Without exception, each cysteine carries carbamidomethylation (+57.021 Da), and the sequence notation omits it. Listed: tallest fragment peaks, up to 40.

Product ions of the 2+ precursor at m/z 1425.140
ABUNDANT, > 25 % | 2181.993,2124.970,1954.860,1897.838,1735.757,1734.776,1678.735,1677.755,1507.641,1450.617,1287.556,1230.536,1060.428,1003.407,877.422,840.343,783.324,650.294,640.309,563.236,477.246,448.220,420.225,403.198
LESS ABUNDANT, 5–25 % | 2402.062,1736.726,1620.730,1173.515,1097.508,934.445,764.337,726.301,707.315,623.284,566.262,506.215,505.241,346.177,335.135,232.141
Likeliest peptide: GYGGLGYGGLGYGGLGYGGLGYGGYGGGCGR (confident)
Modified residues: only the fixed ones | Share of listed intensity explained: 84% | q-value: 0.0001 | Measured neutral mass: 2848.265 Da
Fragment annotation:
  232.141 y2
  335.135 b4
  420.225 a5
  448.220 b5
  477.246 a6
  505.241 b6
  506.215 y5
  563.236 y6
  650.294 b7-H2O
  707.315 b8-H2O
  726.301 y7
  764.337 b9-H2O
  783.324 y8
  840.343 y9
  877.422 b10-H2O
  934.445 b11-H2O
  1003.407 y10
  1060.428 y11
  1097.508 b12-H2O
  1173.515 y12
  1230.536 y13
  1287.556 y14
  1450.617 y15
  1507.641 y16
  1620.730 y17
  1677.755 y18
  1734.776 y19
  1897.838 y20
  1954.860 y21
  2124.970 y23
  2181.993 y24
  2402.062 y26

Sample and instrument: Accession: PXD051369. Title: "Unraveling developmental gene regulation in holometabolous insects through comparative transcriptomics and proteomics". The sample derives from Bombyx mori. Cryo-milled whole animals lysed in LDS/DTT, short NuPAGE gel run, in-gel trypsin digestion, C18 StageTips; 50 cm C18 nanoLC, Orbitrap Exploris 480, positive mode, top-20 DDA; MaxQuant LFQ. The sample: material: whole animal; time: egg, freshly laid (white); stage: egg. Digestion was done with trypsin. These are HCD spectra acquired on Orbitrap Exploris 480.